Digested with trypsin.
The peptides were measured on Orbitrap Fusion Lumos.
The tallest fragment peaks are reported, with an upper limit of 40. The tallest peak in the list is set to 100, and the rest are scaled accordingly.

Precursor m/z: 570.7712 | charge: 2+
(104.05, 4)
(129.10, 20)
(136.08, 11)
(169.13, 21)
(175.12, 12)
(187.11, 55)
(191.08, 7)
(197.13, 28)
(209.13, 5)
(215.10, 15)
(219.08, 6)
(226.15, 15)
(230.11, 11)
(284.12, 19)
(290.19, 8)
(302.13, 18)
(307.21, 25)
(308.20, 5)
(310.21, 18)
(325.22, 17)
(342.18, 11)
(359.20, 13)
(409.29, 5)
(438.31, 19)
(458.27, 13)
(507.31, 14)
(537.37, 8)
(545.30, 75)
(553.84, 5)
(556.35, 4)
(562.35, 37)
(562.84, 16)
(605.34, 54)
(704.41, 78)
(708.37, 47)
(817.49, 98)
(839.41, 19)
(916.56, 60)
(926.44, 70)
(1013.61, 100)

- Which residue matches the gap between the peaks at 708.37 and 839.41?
  A residue mass of 131.04, that of methionine (M), matches the observed gap of 131.04.

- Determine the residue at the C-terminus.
  Arginine [R].

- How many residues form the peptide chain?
  The peptide is 10 residues long.

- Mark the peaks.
    175.12 y1
  545.30 y5
  708.37 y6
  839.41 y7
  926.44 y8
  215.10 b2
  302.13 b3
  284.12 b3-H2O
  187.11 a2
  104.05 Imm-M
  136.08 Imm-Y

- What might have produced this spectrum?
  DVSMYPSSVR (prob. 0.99)

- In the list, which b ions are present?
  b2 and b3.

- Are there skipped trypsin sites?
  Count: 0.

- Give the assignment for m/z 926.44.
  Peak at m/z 926.44, assigned y8: the last 8 residues (SMYPSSVR), charge 1+.

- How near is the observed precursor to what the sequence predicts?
  By calculation the m/z is 570.7713, which means an error of -0.2 ppm.